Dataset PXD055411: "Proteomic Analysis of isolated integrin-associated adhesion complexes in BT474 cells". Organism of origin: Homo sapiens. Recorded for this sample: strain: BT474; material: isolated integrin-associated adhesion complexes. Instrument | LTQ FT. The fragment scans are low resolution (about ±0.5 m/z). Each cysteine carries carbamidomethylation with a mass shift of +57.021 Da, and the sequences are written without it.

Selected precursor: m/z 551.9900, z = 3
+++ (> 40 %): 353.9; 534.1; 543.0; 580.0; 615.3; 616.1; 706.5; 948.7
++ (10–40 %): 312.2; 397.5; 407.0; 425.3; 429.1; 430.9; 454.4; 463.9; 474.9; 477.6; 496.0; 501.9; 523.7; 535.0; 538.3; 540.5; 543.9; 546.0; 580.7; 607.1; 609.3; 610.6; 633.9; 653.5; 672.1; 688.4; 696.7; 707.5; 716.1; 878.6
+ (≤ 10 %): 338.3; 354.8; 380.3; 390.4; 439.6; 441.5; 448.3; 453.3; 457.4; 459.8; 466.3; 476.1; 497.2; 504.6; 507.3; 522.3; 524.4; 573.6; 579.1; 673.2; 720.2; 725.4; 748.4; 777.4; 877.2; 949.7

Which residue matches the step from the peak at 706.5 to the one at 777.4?
Here the gap is 70.9, a match for alanine (A) with its residue mass of 71.0.

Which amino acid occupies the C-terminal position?
The residue is arginine (R).

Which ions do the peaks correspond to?
312.2 is b3 | 353.9 is y6 2+ | 425.3 is y3 or b4 | 453.3 is y8 2+ | 474.9 is b9 2+ | 477.6 is y13 3+ | 501.9 is y9 2+ | 523.7 is b10 2+ | 538.3 is y4 | 580.0 is y10 2+ | 609.3 is y5 | 615.3 is y11 2+ or b12 2+ | 672.1 is y12 2+ | 706.5 is y6 | 707.5 is y6 13C | 777.4 is y7 | 948.7 is b9 | 949.7 is b9 13C

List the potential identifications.
- (-nh3)-QLSLARPQAPALHLR, 0.99

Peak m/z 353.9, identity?
The peak at m/z 353.9 is y6 2+: the last 6 residues (PALHLR), charge 2+.

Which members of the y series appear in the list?
y4, y5, y6, y7, y8, y9, y10, y12 and y13.

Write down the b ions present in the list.
b3, b9 and b10.